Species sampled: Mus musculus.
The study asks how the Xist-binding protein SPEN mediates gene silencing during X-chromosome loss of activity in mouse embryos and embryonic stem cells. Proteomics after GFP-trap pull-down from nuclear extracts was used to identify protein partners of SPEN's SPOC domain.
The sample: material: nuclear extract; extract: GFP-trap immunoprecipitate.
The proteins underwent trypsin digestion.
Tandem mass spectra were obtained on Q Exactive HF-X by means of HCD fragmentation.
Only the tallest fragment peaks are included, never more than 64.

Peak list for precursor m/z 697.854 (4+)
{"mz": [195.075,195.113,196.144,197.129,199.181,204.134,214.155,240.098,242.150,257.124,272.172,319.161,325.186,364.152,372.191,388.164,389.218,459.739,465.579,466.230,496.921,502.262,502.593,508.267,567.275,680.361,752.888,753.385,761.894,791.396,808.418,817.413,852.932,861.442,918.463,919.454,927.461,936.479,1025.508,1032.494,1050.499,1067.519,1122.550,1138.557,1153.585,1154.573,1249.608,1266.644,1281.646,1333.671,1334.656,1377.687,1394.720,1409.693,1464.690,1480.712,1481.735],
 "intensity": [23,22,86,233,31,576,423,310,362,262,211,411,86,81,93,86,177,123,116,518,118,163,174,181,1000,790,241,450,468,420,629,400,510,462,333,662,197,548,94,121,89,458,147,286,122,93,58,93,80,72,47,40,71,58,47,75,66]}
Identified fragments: y2+ = 204.134; a2+ = 214.155; b2+ = 242.150; internal-QQ = 257.124; y3+ = 319.161; internal-TFD = 364.152; b3-NH3+ = 372.191; internal-MQQ = 388.164; b3+ = 389.218; y8-H2O++ = 459.739; b11+++ = 465.579; y4+ = 466.230; b12+++ = 508.267; y5+ = 567.275; y6+ = 680.361; b12-H2O++ = 752.888; b12-NH3++ = 753.385; b12++ = 761.894; y7-NH3+ = 791.396; y7+ = 808.418; b13-NH3++ = 817.413; b14-NH3++ = 852.932; b14++ = 861.442; y8-H2O+ = 918.463; y8-NH3+ = 919.454; y8+ = 936.479; y9-NH3+ = 1050.499; y9+ = 1067.519; y10+ = 1138.557; b11-NH3+ = 1377.687; b11+ = 1394.720
Assignment: QLFYKRPDFAQQQAMQQLTFDGK
Probability: 99%
Modified residues: none
Chemical formula: C126H190N34O36S
Intensity explained: 80%
Bond coverage: 13 of 22
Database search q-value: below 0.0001
Protein: pre-mRNA 3' end processing protein WDR33 (Wdr33, Q8K4P0)
Position in protein: 24-46